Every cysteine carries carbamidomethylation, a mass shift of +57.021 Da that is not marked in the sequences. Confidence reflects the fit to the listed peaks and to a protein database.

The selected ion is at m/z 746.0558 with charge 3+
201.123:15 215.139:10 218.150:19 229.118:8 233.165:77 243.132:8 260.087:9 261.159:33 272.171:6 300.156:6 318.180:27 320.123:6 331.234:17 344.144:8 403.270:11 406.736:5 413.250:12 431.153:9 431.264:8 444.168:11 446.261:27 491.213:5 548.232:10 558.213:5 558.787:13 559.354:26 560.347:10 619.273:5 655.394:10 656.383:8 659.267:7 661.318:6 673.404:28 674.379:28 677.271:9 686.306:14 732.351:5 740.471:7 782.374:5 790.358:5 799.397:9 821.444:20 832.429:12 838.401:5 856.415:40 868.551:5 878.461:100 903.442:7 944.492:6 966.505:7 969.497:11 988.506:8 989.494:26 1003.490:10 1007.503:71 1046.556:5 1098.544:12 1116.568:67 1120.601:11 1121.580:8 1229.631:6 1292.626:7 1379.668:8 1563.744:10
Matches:
1. LFGLKNPSSGDIEGFDIDIAK, near certain, 99%
Chemical formula: C101H158N24O33; Theoretical neutral mass: 2235.1423 Da; Precursor error: +1.5 ppm; Explained intensity: 75%; Protein: Glutamine ABC transporter (Glutamine-binding lipoprotein) (BATR1942_11435, A0ABM5LZH1); Position in protein: 60-80; Measured neutral mass: 2235.146 Da; Order taken from the database: L1-F2, P7-S8, G10-D11, D16-I17, A20-K21
Matched peaks:
y2-NH3: 201.123
internal IE-CO: 215.139
y2: 218.150
internal DI: 229.118
a2: 233.165
internal IE: 243.132
internal SGD: 260.087
b2: 261.159
internal IEG: 300.156
b3: 318.180
internal GFD: 320.123
y3: 331.234
internal DID: 344.144
a4: 403.270
b4-H2O: 413.250
b4: 431.264
y4: 446.261
internal FDID: 491.213
b11²⁺: 558.787
b5: 559.354
b6-H2O: 655.394
b6-NH3: 656.383
b6: 673.404
y6: 674.379
y15²⁺: 782.374
y7: 821.444
y8: 878.461
y17²⁺: 903.442
y19²⁺: 988.506
y9-H2O: 989.494
y9: 1007.503
b11-H2O: 1098.544
b11: 1116.568
y12: 1292.626
y13: 1379.668
y15: 1563.744

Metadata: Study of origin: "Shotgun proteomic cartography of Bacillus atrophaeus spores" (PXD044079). Origin (species): Bacillus atrophaeus ATCC 9372. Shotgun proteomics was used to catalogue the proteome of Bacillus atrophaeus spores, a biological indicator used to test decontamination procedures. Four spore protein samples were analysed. Conditions of this sample: strain: ATCC 9372; material: spores; extract: SDS-PAGE single band, trypsin digest. The proteins underwent trypsin digestion. The instrument was Q Exactive HF.